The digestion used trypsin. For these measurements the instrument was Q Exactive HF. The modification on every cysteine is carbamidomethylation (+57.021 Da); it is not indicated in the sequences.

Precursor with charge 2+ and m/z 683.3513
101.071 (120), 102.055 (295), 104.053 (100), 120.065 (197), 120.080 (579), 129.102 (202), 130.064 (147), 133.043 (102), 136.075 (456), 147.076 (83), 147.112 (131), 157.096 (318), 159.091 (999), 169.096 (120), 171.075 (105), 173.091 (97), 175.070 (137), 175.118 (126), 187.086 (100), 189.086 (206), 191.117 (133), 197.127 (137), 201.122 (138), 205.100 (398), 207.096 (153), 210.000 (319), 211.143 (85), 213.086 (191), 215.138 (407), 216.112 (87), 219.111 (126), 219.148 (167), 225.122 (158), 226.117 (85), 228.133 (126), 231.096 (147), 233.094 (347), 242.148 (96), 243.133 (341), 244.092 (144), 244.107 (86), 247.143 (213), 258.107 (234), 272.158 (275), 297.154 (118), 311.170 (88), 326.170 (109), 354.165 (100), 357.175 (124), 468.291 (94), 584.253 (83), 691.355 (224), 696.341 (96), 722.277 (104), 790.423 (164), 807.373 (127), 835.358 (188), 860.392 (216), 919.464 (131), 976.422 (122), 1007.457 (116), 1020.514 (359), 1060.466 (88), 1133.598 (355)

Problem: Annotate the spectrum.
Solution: 147.11 y1 +K; 691.36 y6; 790.42 y7 +V; 919.46 y8 +E; 1020.51 y9 +T; 1133.60 y10 +L; 233.09 b2 +TM; 129.10 y1-H2O; 205.10 a2; 101.07 imm Q; 102.06 imm E; 104.05 imm M

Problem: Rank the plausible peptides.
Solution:
  TMLTEVLQDSTK, 0.99

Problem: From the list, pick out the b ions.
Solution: b2.

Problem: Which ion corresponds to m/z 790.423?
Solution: At m/z 790.423: y7, corresponding to the last 7 residues (VLQDSTK), charge 1+.

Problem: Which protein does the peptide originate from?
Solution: Myosin-11-like (LOC116299335, A0A6P8IDX2, Actinia tenebrosa), residues 357 to 368.

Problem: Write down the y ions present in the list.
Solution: y1, y6, y7, y8, y9 and y10.